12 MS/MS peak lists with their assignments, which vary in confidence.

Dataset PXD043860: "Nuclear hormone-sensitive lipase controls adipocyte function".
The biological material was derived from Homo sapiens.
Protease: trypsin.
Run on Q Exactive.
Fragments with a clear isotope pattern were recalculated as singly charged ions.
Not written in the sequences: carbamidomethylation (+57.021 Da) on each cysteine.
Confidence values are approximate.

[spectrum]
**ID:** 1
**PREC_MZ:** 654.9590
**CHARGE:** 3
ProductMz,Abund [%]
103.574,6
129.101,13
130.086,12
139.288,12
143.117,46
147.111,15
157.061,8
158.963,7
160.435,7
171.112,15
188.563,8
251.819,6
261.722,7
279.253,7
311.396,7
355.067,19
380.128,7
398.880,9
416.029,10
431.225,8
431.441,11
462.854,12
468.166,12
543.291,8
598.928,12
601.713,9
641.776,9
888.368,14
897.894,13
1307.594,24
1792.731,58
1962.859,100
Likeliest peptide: [+42.0106]-KDDFAEEEEVQSFGYK
Match probability: 50%
Also possible: K[+42.0106]DDFAEEEEVQSFGYK (5%)
Too few site-determining ions to place the modification firmly.
What each peak is (best match): [(147.111, "y1+"), (1792.731, "y15+"), (171.112, "b1+"), (129.101, "y1-H2O+"), (130.086, "y1-NH3+"), (888.368, "y15-NH3++"), (143.117, "a1+"), (1962.859, "parent+")]

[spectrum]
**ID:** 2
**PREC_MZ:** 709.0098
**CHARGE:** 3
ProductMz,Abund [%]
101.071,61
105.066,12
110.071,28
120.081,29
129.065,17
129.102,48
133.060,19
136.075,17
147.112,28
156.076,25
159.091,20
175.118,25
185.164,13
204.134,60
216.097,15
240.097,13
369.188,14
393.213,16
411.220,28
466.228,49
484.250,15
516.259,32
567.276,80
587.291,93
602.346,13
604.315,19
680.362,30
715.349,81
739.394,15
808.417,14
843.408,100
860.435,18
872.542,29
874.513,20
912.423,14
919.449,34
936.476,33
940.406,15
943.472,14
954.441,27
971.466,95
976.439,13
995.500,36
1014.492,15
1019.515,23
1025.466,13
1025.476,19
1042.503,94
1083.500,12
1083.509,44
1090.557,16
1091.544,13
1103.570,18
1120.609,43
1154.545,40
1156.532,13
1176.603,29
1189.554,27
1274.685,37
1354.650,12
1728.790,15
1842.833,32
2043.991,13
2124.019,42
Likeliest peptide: RPDFAQQQAM[+15.9949]QQLTFDGK
Match probability: 99%
Also possible: none close
Modified residues: oxidation on M10
Elemental formula: C91H141N27O30S
Calculated mass: 2124.0058 Da
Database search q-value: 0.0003
Source protein: pre-mRNA 3' end processing protein WDR33 (WDR33, Q9C0J8)
Stretches of unproven order: R1-D3, F15-D16
What each peak is: [(147.112, "y1+"), (204.134, "y2+"), (466.228, "y4+"), (567.276, "y5+"), (680.362, "y6+"), (808.417, "y7+"), (936.476, "y8+"), (1083.509, "y9+"), (1154.545, "y10+"), (369.188, "b3+"), (516.259, "b4+"), (587.291, "b5+"), (715.349, "b6+"), (843.408, "b7+"), (971.466, "b8+"), (1042.503, "b9+"), (129.102, "y1-H2O+"), (919.449, "y8-NH3+"), (1019.515, "y9-CH4SO+"), (976.439, "y17-NH3++"), (954.441, "b8-NH3+"), (1025.476, "b9-NH3+"), (943.472, "a8+"), (101.071, "imm Q"), (120.081, "imm F")]

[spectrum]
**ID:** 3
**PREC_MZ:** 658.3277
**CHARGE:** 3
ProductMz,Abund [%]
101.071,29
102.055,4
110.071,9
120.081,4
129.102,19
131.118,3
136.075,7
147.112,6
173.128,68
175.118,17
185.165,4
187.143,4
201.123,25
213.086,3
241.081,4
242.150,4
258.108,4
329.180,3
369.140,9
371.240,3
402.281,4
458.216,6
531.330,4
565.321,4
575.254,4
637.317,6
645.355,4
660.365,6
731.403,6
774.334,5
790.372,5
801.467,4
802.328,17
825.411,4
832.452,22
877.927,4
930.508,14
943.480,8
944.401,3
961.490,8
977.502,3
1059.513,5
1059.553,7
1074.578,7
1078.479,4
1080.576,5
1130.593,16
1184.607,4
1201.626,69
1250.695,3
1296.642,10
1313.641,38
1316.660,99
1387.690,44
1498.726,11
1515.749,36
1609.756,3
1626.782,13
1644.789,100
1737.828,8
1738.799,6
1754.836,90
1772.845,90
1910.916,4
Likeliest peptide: SLQEQADAAEERAGTLQR
Match probability: 99%
Also possible: none close
Modified residues: none
Elemental formula: C79H133N27O32
Calculated mass: 1971.9610 Da
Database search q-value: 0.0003
Source protein: Isoform 5 of Tropomyosin alpha-1 chain (TPM1, P09493-5)
Stretches of unproven order: S1-L2, R12-Q17
What each peak is: [(175.118, "y1+"), (801.467, "y7+"), (930.508, "y8+"), (1059.553, "y9+"), (1130.593, "y10+"), (1201.626, "y11+"), (1316.660, "y12+"), (1387.690, "y13+"), (1515.749, "y14+"), (1644.789, "y15+"), (1772.845, "y16+"), (201.123, "b2+"), (329.180, "b3+"), (1184.607, "y11-NH3+"), (1498.726, "y14-NH3+"), (1626.782, "y15-H2O+"), (1754.836, "y16-H2O+"), (877.927, "y16-H2O++"), (173.128, "a2+"), (242.150, "internal LQ"), (258.108, "internal QE"), (101.071, "imm Q"), (102.055, "imm E")]

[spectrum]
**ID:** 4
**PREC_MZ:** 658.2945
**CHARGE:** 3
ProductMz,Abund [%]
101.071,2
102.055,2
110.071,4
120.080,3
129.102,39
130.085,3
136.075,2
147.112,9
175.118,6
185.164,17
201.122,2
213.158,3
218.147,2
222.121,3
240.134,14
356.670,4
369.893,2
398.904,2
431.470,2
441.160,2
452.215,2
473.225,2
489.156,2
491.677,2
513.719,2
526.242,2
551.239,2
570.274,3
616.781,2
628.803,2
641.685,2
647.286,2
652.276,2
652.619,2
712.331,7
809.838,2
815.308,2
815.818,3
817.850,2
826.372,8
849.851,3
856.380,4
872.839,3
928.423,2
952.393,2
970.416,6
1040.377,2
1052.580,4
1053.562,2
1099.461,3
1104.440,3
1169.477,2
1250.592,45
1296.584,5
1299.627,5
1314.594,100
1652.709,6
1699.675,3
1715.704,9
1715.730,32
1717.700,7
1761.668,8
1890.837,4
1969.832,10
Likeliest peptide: EKPDEM[+15.9949]KENGSPYNYR
Match probability: 90%
Also possible: none close
Modified residues: oxidation on M6
Elemental formula: C83H125N23O31S
Calculated mass: 1971.8633 Da
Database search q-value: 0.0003
Source protein: Signal-induced proliferation-associated 1-like protein 1 (SIPA1L1, O43166)
Stretches of unproven order: E1-K2, D4-K7, G10-S11, P12-Y15
What each peak is: [(175.118, "y1+"), (712.331, "y5+"), (356.670, "y5++"), (856.380, "y7+"), (970.416, "y8+"), (1099.461, "y9+"), (809.838, "y13++"), (1715.730, "y14+"), (849.851, "y14-NH3++"), (240.134, "b2-H2O+"), (452.215, "b4-H2O+"), (102.055, "a1+"), (652.276, "parent-H2O+++"), (652.619, "parent-NH3+++"), (136.075, "imm Y")]

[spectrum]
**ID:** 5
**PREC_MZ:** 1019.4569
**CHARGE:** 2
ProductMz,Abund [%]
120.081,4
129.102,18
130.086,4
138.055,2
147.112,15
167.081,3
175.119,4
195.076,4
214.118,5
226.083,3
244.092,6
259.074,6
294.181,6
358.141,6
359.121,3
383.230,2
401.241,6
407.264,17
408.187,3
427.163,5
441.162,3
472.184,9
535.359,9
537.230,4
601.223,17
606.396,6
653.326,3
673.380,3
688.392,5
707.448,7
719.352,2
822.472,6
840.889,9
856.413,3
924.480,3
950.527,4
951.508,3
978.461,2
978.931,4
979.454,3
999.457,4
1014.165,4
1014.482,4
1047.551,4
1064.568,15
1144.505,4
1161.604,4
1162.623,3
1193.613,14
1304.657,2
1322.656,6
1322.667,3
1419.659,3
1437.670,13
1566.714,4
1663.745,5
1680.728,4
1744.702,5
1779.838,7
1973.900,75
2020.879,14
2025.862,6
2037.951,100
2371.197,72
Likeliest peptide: [-17.0265]-QM[+15.9949]VNEDEENQDTAKIFK
Match probability: 99%
Also possible: none close
Modified residues: cyclisation to pyroglutamate on the N-terminus and oxidation on M2
Elemental formula: C85H132N22O34S
Calculated mass: 2036.8997 Da
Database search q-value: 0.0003
Source protein: Nexilin (NEXN, Q0ZGT2)
Stretches of unproven order: Q1-M2
What each peak is: [(147.112, "y1+"), (294.181, "y2+"), (407.264, "y3+"), (535.359, "y4+"), (606.396, "y5+"), (707.448, "y6+"), (822.472, "y7+"), (950.527, "y8+"), (1064.568, "y9+"), (1193.613, "y10+"), (1322.656, "y11+"), (1437.670, "y12+"), (719.352, "y12++"), (1566.714, "y13+"), (840.889, "y14++"), (1779.838, "y15+"), (259.074, "b2+"), (358.141, "b3+"), (472.184, "b4+"), (601.223, "b5+"), (129.102, "y1-H2O+"), (130.086, "y1-NH3+"), (1047.551, "y9-NH3+"), (1304.657, "y11-H2O+"), (653.326, "y11-NH3++"), (1419.659, "y12-H2O+"), (1663.745, "y14-NH3+"), (195.076, "b2-CH4SO+"), (408.187, "b4-CH4SO+"), (537.230, "b5-CH4SO+"), (1680.728, "b15-CH4SO+"), (359.121, "internal NED"), (120.081, "imm F")]

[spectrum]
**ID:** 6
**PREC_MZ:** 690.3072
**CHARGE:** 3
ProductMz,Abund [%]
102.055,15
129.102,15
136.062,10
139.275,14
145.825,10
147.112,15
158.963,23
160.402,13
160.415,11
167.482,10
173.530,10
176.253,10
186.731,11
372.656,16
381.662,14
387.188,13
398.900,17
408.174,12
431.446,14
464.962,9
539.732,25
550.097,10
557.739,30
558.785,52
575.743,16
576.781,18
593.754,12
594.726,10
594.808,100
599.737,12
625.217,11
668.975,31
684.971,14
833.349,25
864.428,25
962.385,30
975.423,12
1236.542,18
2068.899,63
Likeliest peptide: RM[+15.9949]QNDTAENETTEKEEK
Match probability: 90%
Also possible: none close
Modified residues: oxidation on M2
Elemental formula: C80H133N25O37S
Calculated mass: 2067.9015 Da
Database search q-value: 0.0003
Source protein: Caldesmon (CALD1, Q05682)
Stretches of unproven order: R1-T6, N9-E10, T11-E16
What each peak is: [(147.112, "y1+"), (864.428, "y7+"), (1236.542, "y10+"), (381.662, "b6++"), (833.349, "b7+"), (962.385, "b8+"), (129.102, "y1-H2O+"), (387.188, "y3-H2O+"), (372.656, "b6-H2O++"), (408.174, "b7-H2O++"), (594.726, "b10-NH3++"), (668.975, "parent-CH4SO+++"), (2068.899, "parent+"), (102.055, "imm E")]

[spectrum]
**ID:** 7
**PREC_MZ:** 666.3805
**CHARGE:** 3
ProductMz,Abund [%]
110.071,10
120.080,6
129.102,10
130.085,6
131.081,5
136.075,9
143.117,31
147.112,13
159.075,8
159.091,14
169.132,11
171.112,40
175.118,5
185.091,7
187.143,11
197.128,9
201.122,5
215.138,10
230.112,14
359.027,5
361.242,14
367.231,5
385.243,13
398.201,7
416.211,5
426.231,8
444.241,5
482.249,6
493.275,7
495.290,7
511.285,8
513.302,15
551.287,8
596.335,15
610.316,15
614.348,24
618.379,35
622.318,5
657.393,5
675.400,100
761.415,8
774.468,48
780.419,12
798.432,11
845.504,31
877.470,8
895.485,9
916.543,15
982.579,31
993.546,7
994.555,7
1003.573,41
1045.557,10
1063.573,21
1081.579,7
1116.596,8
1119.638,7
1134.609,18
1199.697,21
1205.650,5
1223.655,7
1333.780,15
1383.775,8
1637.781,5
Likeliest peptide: NLLPVLHFEKVVCSTLK
Match probability: 90%
Also possible: none close
Modified residues: only the fixed ones
Elemental formula: C92H153N23O24S
Calculated mass: 1996.1180 Da
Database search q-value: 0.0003
Source protein: F-box only protein 5 (FBXO5, Q9UKT4)
Stretches of unproven order: N1-P4, V5-E9, K10-S14, T15-L16
What each peak is: [(147.112, "y1+"), (361.242, "y3+"), (780.419, "y13++"), (1063.573, "b9+"), (129.102, "y1-H2O+"), (130.085, "y1-NH3+"), (1045.557, "y9-H2O+"), (385.243, "b7-H2O++"), (916.543, "b8-H2O+"), (110.071, "imm H"), (120.080, "imm F")]

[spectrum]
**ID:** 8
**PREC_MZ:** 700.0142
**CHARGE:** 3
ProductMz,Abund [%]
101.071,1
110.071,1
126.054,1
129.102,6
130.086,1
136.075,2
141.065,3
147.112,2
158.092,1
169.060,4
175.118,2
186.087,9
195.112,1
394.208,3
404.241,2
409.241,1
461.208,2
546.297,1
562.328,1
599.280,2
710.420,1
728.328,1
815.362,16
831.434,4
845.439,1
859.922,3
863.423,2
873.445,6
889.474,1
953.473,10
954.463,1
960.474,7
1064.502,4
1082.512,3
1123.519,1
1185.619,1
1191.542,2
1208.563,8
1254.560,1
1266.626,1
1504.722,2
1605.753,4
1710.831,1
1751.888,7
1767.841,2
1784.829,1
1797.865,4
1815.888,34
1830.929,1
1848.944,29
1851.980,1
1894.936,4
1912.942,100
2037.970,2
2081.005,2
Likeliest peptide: ANPPITHLGDEPKEFSM[+15.9949]AK
Match probability: 99%
Also possible: none close
Modified residues: oxidation on M17
Elemental formula: C92H144N24O30S
Calculated mass: 2097.0201 Da
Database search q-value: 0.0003
Source protein: Supervillin (SVIL, O95425)
Stretches of unproven order: A1-N2, T6-L8, G9-D10, P12-K13, F15-A18
What each peak is: [(147.112, "y1+"), (599.280, "y5+"), (728.328, "y6+"), (953.473, "y8+"), (1082.512, "y9+"), (1254.560, "y11+"), (1605.753, "y14+"), (859.922, "y15++"), (1815.888, "y16+"), (1912.942, "y17+"), (186.087, "b2+"), (129.102, "y1-H2O+"), (130.086, "y1-NH3+"), (889.474, "y8-CH4SO+"), (1064.502, "y9-H2O+"), (1751.888, "y16-CH4SO+"), (1797.865, "y16-H2O+"), (1848.944, "y17-CH4SO+"), (1894.936, "y17-H2O+"), (169.060, "b2-NH3+"), (158.092, "a2+"), (195.112, "internal PP"), (409.241, "internal PPIT"), (110.071, "imm H")]

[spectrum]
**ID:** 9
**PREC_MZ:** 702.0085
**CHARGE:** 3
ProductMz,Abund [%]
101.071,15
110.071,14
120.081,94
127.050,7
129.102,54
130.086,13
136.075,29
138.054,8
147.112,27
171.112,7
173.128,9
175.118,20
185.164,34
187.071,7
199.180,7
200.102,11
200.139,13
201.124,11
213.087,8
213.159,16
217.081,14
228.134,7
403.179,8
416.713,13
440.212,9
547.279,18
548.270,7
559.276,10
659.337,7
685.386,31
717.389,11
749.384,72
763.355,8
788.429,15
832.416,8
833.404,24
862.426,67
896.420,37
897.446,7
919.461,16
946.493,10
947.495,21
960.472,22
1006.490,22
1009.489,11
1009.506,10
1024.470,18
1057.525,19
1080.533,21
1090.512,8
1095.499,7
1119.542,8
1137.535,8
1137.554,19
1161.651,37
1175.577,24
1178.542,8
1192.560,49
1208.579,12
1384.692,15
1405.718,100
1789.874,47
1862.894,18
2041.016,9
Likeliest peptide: YSTKPDAVFAGAM[+15.9949]PTM[+15.9949]ASVK
Match probability: 90%
Also possible: none close
Modified residues: oxidation on M13 and oxidation on M16
Elemental formula: C92H146N22O30S2
Calculated mass: 2103.0017 Da
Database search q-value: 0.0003
Source protein: Protein C-mannosyl-transferase DPY19L1 (DPY19L1, Q2PZI1)
Stretches of unproven order: Y1-A7, P14-V19
What each peak is: [(147.112, "y1+"), (749.384, "y7+"), (896.420, "y8+"), (1024.470, "y10+"), (1095.499, "y11+"), (548.270, "y11++"), (763.355, "b7+"), (862.426, "b8+"), (1009.506, "b9+"), (1080.533, "b10+"), (1137.554, "b11+"), (1208.579, "b12+"), (129.102, "y1-H2O+"), (130.086, "y1-NH3+"), (685.386, "y7-CH4SO+"), (832.416, "y8-CH4SO+"), (960.472, "y10-CH4SO+"), (1119.542, "b11-H2O+"), (200.102, "internal AGA"), (120.081, "imm F"), (136.075, "imm Y")]

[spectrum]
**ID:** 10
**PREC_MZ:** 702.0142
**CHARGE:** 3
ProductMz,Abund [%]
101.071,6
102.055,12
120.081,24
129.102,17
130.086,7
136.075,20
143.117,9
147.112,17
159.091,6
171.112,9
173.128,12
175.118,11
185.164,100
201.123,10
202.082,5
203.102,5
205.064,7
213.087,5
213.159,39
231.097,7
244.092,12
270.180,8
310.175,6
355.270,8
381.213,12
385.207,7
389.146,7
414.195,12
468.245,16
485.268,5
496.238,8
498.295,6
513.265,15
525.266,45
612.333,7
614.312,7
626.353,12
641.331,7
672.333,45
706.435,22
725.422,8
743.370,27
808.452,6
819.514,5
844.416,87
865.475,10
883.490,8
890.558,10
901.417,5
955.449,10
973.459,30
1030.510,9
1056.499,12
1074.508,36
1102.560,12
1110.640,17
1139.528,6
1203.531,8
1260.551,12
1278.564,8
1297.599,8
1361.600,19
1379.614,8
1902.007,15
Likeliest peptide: IVGLDQVTGM[+15.9949]TETAFGSAYK
Match probability: 99%
Also possible: none close
Modified residues: oxidation on M10
Elemental formula: C92H146N22O32S
Calculated mass: 2103.0194 Da
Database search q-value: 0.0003
Source protein: Myosin-10 (MYH10, P35580)
Stretches of unproven order: I1-V2, L4-D5
What each peak is: [(147.112, "y1+"), (310.175, "y2+"), (381.213, "y3+"), (468.245, "y4+"), (525.266, "y5+"), (672.333, "y6+"), (743.370, "y7+"), (844.416, "y8+"), (973.459, "y9+"), (1074.508, "y10+"), (1278.564, "y12+"), (1379.614, "y13+"), (213.159, "b2+"), (270.180, "b3+"), (498.295, "b5+"), (626.353, "b6+"), (725.422, "b7+"), (883.490, "b9+"), (129.102, "y1-H2O+"), (130.086, "y1-NH3+"), (414.195, "y8-NH3++"), (955.449, "y9-H2O+"), (1056.499, "y10-H2O+"), (1203.531, "y11-H2O+"), (1260.551, "y12-H2O+"), (1361.600, "y13-H2O+"), (808.452, "b8-H2O+"), (865.475, "b9-H2O+"), (185.164, "a2+"), (143.117, "internal GL-CO"), (171.112, "internal GL"), (173.128, "internal VT-CO"), (201.123, "internal VT"), (203.102, "internal TE-CO"), (205.064, "internal GM[+15.9949]"), (213.087, "internal TE-H2O"), (231.097, "internal TE"), (244.092, "internal DQ"), (385.207, "internal VGLD"), (101.071, "imm Q"), (102.055, "imm E"), (120.081, "imm F"), (136.075, "imm Y")]

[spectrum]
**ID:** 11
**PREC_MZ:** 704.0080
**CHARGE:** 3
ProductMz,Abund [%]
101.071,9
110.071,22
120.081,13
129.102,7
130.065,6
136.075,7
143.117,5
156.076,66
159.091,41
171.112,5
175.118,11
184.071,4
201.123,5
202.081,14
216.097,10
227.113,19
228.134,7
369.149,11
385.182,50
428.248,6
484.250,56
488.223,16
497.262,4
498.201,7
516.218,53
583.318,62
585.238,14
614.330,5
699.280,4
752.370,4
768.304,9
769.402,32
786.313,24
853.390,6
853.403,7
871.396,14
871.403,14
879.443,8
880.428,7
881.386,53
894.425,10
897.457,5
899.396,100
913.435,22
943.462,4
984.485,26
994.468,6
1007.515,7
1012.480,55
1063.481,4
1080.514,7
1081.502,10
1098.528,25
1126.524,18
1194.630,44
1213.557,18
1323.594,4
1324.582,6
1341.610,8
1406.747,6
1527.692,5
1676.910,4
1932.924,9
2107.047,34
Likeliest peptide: QVTVSAESSSSM[+15.9949]NSNTPLVR
Match probability: 90%
Also possible: none close
Modified residues: oxidation on M12
Elemental formula: C84H144N26O35S
Calculated mass: 2109.0008 Da
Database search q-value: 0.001
Source protein: Fibroblast growth factor receptor 2 (FGFR2, P21802)
Stretches of unproven order: Q1-V2, T3-V4, S5-S11, M12-N13, S14-V19
What each peak is: [(175.118, "y1+"), (228.134, "b2+"), (428.248, "b4+"), (1063.481, "b11+"), (1324.582, "b13+"), (497.262, "b5-H2O+"), (871.403, "b9-H2O+"), (101.071, "a1+")]

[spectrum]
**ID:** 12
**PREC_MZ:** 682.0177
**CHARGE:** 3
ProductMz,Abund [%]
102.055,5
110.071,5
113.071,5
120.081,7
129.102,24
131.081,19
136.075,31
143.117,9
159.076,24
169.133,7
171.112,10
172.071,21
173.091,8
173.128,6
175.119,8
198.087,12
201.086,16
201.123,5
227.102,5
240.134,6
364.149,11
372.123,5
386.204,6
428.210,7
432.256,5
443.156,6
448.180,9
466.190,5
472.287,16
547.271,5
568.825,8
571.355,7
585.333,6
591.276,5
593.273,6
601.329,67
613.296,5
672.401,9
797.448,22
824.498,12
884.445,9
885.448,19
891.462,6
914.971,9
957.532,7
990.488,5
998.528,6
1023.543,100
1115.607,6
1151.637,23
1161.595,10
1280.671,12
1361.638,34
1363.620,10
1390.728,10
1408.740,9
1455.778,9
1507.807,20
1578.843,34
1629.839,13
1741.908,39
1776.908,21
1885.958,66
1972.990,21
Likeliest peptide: ASGSYAVQEKPEPVPLESR
Match probability: 99%
Also possible: none close
Modified residues: none
Elemental formula: C89H142N24O31
Calculated mass: 2043.0273 Da
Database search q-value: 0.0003
Source protein: Nucleus accumbens-associated protein 2 (NACC2, Q96BF6)
Stretches of unproven order: P11-E12, P13-V14, P15-S18
What each peak is: [(175.119, "y1+"), (601.329, "y5+"), (797.448, "y7+"), (1023.543, "y9+"), (1151.637, "y10+"), (1280.671, "y11+"), (1408.740, "y12+"), (1507.807, "y13+"), (1578.843, "y14+"), (1741.908, "y15+"), (914.971, "y16++"), (1885.958, "y17+"), (1972.990, "y18+"), (159.076, "b2+"), (466.190, "b5+"), (1390.728, "y12-H2O+"), (198.087, "b3-H2O+"), (448.180, "b5-H2O+"), (131.081, "a2+"), (143.117, "internal AV-CO"), (171.112, "internal AV"), (227.102, "internal PE"), (386.204, "internal QEK"), (428.210, "internal AVQE"), (102.055, "imm E"), (136.075, "imm Y")]